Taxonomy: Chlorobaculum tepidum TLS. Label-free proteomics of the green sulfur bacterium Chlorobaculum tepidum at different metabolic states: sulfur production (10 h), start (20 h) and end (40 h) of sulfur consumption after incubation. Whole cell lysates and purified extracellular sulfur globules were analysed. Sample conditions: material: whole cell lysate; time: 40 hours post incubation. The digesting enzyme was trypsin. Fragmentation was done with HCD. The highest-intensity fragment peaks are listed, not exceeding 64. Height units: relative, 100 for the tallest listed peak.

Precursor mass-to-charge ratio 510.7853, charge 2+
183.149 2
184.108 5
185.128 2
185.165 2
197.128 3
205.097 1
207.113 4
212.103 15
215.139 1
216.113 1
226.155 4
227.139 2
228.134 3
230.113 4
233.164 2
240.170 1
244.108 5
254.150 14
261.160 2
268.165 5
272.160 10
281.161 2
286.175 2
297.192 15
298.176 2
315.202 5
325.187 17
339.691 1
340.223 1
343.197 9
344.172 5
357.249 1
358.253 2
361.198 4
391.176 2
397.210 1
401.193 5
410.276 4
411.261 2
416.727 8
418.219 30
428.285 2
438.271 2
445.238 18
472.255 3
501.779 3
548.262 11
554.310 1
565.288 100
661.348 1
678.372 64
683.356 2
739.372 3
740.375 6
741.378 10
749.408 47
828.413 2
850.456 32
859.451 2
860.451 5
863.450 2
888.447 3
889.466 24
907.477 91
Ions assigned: y2 +WR at 361.198 | y3 +G at 418.219 | y4 +F at 565.288 | y5 +I at 678.372 | y5(2+) at 339.691 | y6 +A at 749.408 | y7 +T at 850.456 | y8 +G at 907.477 | b3 +IGT at 272.160 | b4 +A at 343.197 | y2-NH3 at 344.172 | y3-NH3 at 401.193 | y4-NH3 at 548.262 | y5-NH3 at 661.348 | y7-H2O(2+) at 416.727 | y8-H2O at 889.466 | y8-H2O(2+) at 445.238 | b3-H2O at 254.150 | b4-H2O at 325.187 | b5-H2O at 438.271 | a4 at 315.202 | prec-H2O(2+) at 501.779 | internal AI at 185.128 | internal FG at 205.097 | internal GTA-H2O at 212.103 | internal GW-CO at 216.113 | internal GTA at 230.113 | internal IF-CO at 233.164 | internal GW at 244.108 | internal IF at 261.160 | internal TAI-H2O at 268.165 | internal TAI at 286.175 | internal FGW at 391.176
Putative IDs: {"IGTAIFGWR": "99%"}
Theoretical neutral mass: 1019.5553 Da; Error: +0.8 ppm; Explained intensity: 85%; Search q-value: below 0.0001; Source protein: Pyridoxal phosphate homeostasis protein (CT1814, Q8KBH3); Observed mass: 1019.556 Da; Order not fixed by the main ion series: W8-R9